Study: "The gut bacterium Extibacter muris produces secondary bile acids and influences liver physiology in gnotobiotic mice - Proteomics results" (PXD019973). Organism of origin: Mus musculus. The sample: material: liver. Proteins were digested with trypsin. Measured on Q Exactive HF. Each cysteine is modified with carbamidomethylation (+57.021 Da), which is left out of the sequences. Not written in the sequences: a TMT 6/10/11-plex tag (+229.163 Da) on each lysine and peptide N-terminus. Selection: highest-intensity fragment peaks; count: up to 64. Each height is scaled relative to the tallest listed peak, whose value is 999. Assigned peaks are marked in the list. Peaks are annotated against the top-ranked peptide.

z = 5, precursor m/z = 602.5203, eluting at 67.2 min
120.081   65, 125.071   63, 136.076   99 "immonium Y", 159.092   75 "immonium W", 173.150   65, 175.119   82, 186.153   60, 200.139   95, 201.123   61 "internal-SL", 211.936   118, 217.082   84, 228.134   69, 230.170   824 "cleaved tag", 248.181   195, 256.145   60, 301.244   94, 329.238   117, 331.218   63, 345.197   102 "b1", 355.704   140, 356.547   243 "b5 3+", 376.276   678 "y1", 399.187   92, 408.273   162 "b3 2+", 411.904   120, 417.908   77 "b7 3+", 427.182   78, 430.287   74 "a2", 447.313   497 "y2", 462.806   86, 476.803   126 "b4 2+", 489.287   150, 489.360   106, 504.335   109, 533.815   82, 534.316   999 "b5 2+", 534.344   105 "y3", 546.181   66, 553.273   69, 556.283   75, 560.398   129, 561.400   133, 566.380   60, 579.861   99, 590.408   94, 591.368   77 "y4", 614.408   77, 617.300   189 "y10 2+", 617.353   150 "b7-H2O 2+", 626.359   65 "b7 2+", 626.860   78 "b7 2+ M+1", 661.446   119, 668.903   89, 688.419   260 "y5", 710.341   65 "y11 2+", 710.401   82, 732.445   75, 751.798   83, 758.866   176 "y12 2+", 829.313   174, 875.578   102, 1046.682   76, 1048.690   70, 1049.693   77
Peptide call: DIKHDPSLQPWSASYDPGSAK and a sodium ion in place of a proton (+21.982 Da), position not fixed by the fragments - fairly confident